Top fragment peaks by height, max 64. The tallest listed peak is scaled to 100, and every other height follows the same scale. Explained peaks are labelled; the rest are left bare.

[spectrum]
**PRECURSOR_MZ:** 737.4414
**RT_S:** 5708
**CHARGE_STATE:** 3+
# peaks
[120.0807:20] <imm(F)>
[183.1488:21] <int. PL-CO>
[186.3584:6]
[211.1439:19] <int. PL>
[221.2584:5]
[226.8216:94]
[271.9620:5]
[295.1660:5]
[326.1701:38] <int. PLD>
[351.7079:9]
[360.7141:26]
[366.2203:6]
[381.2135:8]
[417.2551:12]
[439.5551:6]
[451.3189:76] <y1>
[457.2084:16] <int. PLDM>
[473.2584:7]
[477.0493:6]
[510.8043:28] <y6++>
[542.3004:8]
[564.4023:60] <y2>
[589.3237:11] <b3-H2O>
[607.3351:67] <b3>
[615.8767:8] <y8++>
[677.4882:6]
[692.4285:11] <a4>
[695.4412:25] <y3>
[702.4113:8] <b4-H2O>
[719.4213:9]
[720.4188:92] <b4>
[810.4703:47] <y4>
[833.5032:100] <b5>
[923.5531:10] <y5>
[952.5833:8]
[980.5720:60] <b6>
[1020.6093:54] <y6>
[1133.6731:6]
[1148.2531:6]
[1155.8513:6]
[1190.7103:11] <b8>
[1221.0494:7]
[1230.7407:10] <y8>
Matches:
#1 (tmtpro)-SNTILFPLPLDMIK(tmtpro) - 99%
Monoisotopic mass: 2209.3041 Da | Error: -0.8 ppm | Intensity explained: 76% | Bonds covered: 10 of 13 | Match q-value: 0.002 | Protein match: Band 7 protein (Bd2304, Q6MKS9) | Residues: 227-240 | Precursor neutral mass: 2209.302 Da

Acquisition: The proteins had been digested by trypsin. Data acquired on Orbitrap Fusion Lumos.